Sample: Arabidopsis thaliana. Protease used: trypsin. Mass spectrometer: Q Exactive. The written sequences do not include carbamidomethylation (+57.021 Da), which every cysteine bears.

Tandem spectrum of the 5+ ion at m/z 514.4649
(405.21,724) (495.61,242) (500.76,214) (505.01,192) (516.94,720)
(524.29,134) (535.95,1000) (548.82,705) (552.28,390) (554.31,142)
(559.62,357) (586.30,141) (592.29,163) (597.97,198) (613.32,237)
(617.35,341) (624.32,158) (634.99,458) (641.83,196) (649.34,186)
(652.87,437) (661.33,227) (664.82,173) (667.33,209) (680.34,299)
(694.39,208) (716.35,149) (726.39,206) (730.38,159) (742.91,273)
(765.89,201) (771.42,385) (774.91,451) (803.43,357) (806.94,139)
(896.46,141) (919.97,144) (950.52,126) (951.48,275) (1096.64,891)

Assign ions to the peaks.
b3 405.21
y13^3 516.94
a4 524.29
y14^3 535.95
y9^2 548.82
b4 552.28
y15^3 559.62
y16^3 597.97
y10^2 617.35
b5 649.34
y11^2 652.87
y12-CH4SO^2 694.39
y12^2 726.39
y13-CH4SO^2 742.91
y14-CH4SO^2 771.42
y13^2 774.91
y14^2 803.43
y16^2 896.46
y17-H2O^2 951.48
y9 1096.64

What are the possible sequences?
IYQFPQDAGPM[Oxidation]AHPVRPHSYIK
Confidence: firm, 99%
Other contenders: nothing close

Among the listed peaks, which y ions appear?
y9, y10, y11, y12, y13, y14, y15 and y16.

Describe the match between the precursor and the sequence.
The error is +5.4 ppm, given a calculated m/z of 514.4621.

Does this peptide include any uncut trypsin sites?
No missed sites.

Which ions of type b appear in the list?
b3, b4 and b5.